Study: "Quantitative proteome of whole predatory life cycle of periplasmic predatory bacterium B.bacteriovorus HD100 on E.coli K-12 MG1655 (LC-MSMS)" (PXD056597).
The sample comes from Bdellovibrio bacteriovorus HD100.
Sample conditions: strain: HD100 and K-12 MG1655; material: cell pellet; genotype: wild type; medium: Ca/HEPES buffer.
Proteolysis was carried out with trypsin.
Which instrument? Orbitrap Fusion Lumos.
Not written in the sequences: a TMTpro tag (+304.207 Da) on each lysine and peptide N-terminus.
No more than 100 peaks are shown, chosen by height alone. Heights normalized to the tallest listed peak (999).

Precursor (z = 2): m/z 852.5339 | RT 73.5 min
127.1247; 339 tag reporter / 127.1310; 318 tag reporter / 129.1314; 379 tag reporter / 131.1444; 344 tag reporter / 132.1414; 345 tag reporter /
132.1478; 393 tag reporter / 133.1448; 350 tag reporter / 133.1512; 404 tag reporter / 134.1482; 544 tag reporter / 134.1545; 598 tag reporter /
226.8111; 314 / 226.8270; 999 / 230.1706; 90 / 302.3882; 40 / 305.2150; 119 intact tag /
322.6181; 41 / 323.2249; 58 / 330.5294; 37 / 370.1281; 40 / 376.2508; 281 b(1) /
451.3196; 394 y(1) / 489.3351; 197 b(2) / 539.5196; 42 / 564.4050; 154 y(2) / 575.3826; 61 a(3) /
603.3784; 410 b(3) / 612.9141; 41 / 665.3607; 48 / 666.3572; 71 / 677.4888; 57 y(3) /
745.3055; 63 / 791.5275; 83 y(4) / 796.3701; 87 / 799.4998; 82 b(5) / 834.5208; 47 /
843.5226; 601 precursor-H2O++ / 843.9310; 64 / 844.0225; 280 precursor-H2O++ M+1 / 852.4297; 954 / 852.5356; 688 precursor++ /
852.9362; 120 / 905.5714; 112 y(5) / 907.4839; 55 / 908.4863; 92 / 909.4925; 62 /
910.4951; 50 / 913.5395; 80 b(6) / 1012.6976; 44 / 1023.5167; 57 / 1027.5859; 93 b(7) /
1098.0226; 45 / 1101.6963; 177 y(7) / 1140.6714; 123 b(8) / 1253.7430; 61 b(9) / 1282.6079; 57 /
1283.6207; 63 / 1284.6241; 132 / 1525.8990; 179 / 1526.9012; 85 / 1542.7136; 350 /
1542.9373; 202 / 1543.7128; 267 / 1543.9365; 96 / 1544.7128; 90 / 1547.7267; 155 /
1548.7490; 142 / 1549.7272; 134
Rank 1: ALNPVNNIIK 99%
Molecular formula: C65[13C]14H136N16[15N]4O20
Calculated monoisotopic mass: 1703.0591 Da
Precursor mass error: -3.4 ppm
Matched intensity: 59%
Bonds covered: 8 of 9
Precursor neutral mass: 1703.053 Da